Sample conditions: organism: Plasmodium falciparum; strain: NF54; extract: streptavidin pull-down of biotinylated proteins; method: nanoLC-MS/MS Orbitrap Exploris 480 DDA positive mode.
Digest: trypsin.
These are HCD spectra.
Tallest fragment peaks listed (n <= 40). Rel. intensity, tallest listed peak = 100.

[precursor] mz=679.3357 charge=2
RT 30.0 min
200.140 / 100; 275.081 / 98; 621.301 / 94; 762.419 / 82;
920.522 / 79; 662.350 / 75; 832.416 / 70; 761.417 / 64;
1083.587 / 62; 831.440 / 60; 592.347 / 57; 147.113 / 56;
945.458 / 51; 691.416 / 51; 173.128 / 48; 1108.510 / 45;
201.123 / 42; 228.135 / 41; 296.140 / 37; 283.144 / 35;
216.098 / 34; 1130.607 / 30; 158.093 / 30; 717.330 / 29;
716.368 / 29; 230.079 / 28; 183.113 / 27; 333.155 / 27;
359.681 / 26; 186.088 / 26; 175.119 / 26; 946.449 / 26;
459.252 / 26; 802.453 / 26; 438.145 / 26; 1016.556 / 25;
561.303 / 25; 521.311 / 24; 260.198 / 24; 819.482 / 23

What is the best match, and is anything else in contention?
NC[Carbamidomethyl]YTQVANFIK
Confidence in the match: 0.99
Also possible: -

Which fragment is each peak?
y1 147.113; y2 260.198; b2 275.081; ANF internal 333.155; b3 438.145; y4 521.311; y5 592.347; y6 691.416; y7-NH3 802.453; y7 819.482; y8 920.522; y9 1083.587
Probable co-eluting peptide: SAHPDIPIIGGNVVTSQQAK (3+), giving y5 561.303; b6 621.301; y6 662.350; y7 761.417; b8 831.440